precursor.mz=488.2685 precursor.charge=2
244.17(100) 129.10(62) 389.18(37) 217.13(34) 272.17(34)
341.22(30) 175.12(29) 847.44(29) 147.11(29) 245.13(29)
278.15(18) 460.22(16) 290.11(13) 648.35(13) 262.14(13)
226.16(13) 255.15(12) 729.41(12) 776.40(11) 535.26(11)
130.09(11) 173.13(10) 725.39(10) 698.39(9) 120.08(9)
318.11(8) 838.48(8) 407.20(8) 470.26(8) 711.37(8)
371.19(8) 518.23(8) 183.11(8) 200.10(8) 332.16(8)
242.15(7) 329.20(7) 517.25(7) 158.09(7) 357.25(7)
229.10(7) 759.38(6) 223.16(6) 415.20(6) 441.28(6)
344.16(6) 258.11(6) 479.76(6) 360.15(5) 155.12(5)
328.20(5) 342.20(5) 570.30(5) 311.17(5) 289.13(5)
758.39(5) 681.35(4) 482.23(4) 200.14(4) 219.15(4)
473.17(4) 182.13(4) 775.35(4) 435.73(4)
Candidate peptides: {"KAQIQEMK": "firm"}
PTMs: none | Error: +0.6 ppm | Matched intensity: 37% | Bond coverage: 7 of 7 | Taxon: Mus musculus | Measured neutral mass: 974.522 Da | Order not shown by the fragments: none
Peak assignments:
y1-18: 129.10
y1-17: 130.09
y1: 147.11
b2-18: 182.13
b2-17: 183.11
b2: 200.14
y2: 278.15
b3-17: 311.17
b3: 328.20
y3-18: 389.18
y3: 407.20
b4: 441.28
precursor-17(2+): 479.76
y4-18: 517.25
y4-17: 518.23
y4: 535.26
y5: 648.35
b6-17: 681.35
b6: 698.39
y6-18: 758.39
y6-17: 759.38
y6: 776.40
y7: 847.44

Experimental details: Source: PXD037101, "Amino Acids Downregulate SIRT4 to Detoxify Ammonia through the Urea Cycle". Sample species: Mus musculus. Sample conditions: material: liver; extract: carbamyl-lysine peptide immunoenrichment. Digestion: trypsin. Precursors were fragmented using HCD; instrument: Orbitrap Fusion Lumos.